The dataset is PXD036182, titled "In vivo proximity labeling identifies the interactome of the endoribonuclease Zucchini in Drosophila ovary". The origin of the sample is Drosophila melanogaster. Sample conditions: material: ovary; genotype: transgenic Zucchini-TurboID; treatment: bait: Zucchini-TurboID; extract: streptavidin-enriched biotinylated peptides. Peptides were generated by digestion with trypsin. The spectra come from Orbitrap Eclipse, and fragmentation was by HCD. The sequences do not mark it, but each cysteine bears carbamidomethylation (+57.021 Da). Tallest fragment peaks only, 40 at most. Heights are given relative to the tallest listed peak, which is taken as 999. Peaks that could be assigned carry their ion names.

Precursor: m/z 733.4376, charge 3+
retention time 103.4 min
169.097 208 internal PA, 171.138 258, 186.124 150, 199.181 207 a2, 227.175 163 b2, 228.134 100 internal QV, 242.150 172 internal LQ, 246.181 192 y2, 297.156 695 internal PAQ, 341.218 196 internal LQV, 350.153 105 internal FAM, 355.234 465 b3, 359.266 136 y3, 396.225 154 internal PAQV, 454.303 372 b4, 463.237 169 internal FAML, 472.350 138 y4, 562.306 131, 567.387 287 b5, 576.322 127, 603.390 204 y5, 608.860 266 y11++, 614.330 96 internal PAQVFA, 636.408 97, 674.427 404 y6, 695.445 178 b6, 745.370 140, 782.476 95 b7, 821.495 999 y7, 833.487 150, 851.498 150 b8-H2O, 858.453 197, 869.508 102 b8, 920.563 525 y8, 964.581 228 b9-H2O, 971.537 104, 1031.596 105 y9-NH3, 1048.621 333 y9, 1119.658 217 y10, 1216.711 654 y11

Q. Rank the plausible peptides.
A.
1. LLQVLQSSLPAQVFAMLIVK: almost certain

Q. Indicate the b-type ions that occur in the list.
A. b2, b3, b4, b5, b6, b7 and b8.

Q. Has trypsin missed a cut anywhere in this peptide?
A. The peptide contains none.